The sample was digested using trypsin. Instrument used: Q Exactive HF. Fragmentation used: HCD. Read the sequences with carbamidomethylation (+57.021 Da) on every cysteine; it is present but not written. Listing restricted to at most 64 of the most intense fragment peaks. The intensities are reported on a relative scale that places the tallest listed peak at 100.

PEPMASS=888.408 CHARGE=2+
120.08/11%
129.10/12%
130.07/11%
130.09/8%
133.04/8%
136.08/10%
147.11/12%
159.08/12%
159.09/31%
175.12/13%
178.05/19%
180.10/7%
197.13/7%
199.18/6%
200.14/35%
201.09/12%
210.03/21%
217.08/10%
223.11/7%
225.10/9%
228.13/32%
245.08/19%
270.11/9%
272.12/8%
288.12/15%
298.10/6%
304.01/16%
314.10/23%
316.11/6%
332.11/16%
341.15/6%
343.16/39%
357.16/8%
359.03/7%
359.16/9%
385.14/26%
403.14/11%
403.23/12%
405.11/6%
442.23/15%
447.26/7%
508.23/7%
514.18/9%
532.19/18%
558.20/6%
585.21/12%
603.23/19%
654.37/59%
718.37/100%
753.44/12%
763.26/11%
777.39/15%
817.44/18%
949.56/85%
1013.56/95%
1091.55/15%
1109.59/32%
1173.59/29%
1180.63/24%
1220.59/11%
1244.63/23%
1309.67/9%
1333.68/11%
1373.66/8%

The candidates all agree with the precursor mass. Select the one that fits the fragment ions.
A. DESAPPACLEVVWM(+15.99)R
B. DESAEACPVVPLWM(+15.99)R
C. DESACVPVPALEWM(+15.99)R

B

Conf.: confident
Fragment assignments: 133.04: C(cam) immonium | 159.08: int(SA) | 159.09: W immonium | 175.12: y1 | 197.13: int(PV) | 201.09: int(AE) | 217.08: a2 | 245.08: b2 | 270.11: int(ESA-H2O) | 272.12: int(AEA) | 288.12: int(ESA) | 314.10: b3-H2O | 332.11: b3 | 357.16: int(CPV) | 359.16: int(SAEA) | 385.14: b4-H2O | 403.14: b4 | 508.23: y3 | 514.18: b5-H2O | 532.19: b5 | 585.21: b6-H2O | 603.23: b6 | 654.37: y5-CH4SO | 718.37: y5 | 753.44: y6-CH4SO | 763.26: b7 | 817.44: y6 | 949.56: y8-CH4SO | 1013.56: y8 | 1109.59: y9-CH4SO | 1173.59: y9 | 1180.63: y10-CH4SO | 1244.63: y10 | 1309.67: y11-CH4SO | 1373.66: y11